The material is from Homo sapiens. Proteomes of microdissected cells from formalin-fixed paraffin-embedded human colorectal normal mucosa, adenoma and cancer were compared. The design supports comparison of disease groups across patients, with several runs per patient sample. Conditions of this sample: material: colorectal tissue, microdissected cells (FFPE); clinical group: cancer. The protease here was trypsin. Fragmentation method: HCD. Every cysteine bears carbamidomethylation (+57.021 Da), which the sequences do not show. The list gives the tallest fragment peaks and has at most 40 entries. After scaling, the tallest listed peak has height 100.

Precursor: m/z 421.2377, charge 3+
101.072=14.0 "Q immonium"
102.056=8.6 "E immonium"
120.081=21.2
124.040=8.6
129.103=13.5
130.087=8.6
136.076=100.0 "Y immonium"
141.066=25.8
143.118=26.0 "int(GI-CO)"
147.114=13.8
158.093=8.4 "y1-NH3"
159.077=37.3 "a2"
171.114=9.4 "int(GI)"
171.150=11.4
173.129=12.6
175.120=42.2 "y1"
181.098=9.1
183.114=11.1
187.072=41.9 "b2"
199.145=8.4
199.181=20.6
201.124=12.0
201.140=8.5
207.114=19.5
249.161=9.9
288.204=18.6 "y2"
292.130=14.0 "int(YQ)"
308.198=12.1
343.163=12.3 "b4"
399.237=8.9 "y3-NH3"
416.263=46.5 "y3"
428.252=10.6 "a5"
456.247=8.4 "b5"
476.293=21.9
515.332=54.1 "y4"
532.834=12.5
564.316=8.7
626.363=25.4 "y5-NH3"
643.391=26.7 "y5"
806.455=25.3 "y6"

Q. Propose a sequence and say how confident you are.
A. {"GEVGIYQVQLR": "99%"}

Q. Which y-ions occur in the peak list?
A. y1, y2, y3, y4, y5 and y6.